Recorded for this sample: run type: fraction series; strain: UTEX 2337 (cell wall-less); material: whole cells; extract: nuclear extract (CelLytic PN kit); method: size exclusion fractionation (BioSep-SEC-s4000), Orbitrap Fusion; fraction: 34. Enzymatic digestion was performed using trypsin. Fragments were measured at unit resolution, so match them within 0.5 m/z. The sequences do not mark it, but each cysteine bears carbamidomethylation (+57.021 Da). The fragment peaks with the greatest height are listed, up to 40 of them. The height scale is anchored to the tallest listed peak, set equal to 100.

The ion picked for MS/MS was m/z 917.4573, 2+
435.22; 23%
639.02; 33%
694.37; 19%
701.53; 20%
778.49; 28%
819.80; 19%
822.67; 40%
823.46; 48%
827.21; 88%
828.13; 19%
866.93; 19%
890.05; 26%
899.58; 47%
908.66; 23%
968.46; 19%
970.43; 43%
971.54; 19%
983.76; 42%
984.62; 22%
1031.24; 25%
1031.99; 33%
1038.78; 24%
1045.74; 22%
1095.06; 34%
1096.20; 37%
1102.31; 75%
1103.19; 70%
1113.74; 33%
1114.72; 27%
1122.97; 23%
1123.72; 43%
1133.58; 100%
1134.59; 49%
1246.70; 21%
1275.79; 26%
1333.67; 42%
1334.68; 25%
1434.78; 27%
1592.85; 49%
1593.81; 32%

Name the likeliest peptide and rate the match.
KISATSIYFEQMPYR - secure, 99%

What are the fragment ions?
435.22 -> y3+ +PYR | 694.37 -> y5+ +QM | 823.46 -> y6+ +E | 970.43 -> y7+ +F | 1133.58 -> y8+ +Y | 1246.70 -> y9+ +I | 1333.67 -> y10+ +S | 1434.78 -> y11+ +T | 1592.85 -> y13+ +SA | 701.53 -> b7+ | 908.66 -> p-H2O++ | 971.54 -> y7+ isotope | 1134.59 -> y8+ isotope | 1334.68 -> y10+ isotope | 1593.81 -> y13+ isotope

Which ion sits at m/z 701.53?
m/z: 701.53 | Ion: b7+ | Description: the first 7 residues (KISATSI), charge 1+

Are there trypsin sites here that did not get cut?
Cleavage did not occur after K1; the total is 1.